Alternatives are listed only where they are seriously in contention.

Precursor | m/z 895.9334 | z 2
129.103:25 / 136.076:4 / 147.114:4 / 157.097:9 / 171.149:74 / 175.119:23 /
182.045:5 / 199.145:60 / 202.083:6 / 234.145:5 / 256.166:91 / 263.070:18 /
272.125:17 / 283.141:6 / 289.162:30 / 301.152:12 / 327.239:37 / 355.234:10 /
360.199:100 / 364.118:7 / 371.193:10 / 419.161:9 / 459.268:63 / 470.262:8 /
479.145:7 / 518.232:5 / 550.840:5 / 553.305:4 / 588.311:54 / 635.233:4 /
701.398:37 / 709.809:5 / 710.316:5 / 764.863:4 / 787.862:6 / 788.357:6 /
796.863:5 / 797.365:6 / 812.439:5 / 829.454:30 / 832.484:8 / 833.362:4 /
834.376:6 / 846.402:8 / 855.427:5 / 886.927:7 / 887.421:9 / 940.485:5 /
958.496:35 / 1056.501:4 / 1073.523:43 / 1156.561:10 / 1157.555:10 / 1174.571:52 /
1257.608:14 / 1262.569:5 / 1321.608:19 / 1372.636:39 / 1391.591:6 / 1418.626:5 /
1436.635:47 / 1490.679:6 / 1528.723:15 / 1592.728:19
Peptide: VVGVDM(ox)TDEQLEVANR
Confidence in the match: 99%
Calculated mass: 1789.8516 Da
Precursor error: +0.3 ppm
Explained intensity: 91%
Bond coverage: 15 of 15
Taxon: Ectocarpus siliculosus
Precursor neutral mass: 1789.852 Da
Order not fixed by the main ion series: none
What each peak is: 175.119 -> y1; 289.162 -> y2; 360.199 -> y3; 459.268 -> y4; 588.311 -> y5; 701.398 -> y6; 829.454 -> y7; 958.496 -> y8; 1073.523 -> y9; 1174.571 -> y10; 1321.608 -> y11; 1436.635 -> y12; 1592.728 -> y14; 796.863 -> y14++; 846.402 -> y15++; 199.145 -> b2; 256.166 -> b3; 355.234 -> b4; 470.262 -> b5; 940.485 -> y8-H2O; 1056.501 -> y9-NH3; 1156.561 -> y10-H2O; 1157.555 -> y10-NH3; 1257.608 -> y11-CH4SO; 1372.636 -> y12-CH4SO; 1418.626 -> y12-H2O; 709.809 -> y12-H2O++; 1528.723 -> y14-CH4SO; 764.863 -> y14-CH4SO++; 787.862 -> y14-H2O++; 788.357 -> y14-NH3++; 171.149 -> a2; 327.239 -> a4; 886.927 -> prec-H2O++; 887.421 -> prec-NH3++; 129.103 -> internal-VG-CO; 157.097 -> internal-VG; 263.070 -> internal-DM(ox); 272.125 -> internal-GVD; 364.118 -> internal-DM(ox)T; 371.193 -> internal-EQL; 419.161 -> internal-GVDM(ox); 479.145 -> internal-DM(ox)TD; 710.316 -> y12-H2O++ isotope; 797.365 -> y14++ isotope

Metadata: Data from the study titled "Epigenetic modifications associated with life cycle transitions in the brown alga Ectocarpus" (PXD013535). In terms of species, the sample is from Ectocarpus siliculosus. Conditions of this sample: strain: Ec32; material: histones from isolated nuclei; extract: acid-extracted histones, SDS-PAGE gel band, protease digest. Cleavage enzyme: trypsin. Fragmentation by HCD; spectra measured on Q Exactive HF-X.